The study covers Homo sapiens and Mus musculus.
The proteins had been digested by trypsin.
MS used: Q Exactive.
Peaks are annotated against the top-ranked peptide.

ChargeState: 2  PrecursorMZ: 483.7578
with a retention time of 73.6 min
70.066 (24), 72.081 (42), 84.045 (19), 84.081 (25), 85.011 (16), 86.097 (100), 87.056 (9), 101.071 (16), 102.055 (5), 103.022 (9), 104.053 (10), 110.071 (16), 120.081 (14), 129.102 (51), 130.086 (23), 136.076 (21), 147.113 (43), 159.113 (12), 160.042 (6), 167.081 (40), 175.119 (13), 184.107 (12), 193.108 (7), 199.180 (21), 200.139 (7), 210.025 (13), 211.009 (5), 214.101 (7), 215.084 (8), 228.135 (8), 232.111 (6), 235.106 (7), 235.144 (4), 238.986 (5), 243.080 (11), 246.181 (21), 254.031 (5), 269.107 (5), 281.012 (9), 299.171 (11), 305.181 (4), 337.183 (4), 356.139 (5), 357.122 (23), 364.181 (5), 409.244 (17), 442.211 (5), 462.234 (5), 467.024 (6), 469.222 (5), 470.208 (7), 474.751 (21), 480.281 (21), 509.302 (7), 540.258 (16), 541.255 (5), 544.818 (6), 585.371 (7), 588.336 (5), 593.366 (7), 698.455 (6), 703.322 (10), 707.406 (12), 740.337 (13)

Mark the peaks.
72.081 (imm. V), 84.045 (imm. Q-NH3), 84.081 (imm. K-NH3), 86.097 (imm. L/I), 87.056 (imm. N), 101.071 (a1+), 104.053 (imm. M), 129.102 (y1-H2O+), 130.086 (y1-NH3+), 136.076 (imm. Y), 147.113 (y1+), 200.139 (int NL-CO), 228.135 (int NL), 232.111 (a2+), 235.106 (int AY), 243.080 (b2-NH3+), 246.181 (y2+), 299.171 (int NLA), 356.139 (b3-H2O+), 357.122 (b3-NH3+), 409.244 (y3+), 462.234 (int NLAY), 469.222 (b4-H2O+), 470.208 (b4-NH3+), 474.751 (precursor-H2O++), 480.281 (y4+), 540.258 (b5-H2O+), 593.366 (y5+), 703.322 (b6-H2O+), 707.406 (y6+)

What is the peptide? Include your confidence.
1. QMNLAYVK | confident, 99%

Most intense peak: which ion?
m/z 86.097 is imm. L/I: the immonium ion of leucine or isoleucine.

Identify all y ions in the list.
y1, y2, y3, y4, y5 and y6.

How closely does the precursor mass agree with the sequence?
Since the calculated m/z is 483.7575, the error works out to +0.6 ppm.

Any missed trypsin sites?
Zero missed sites.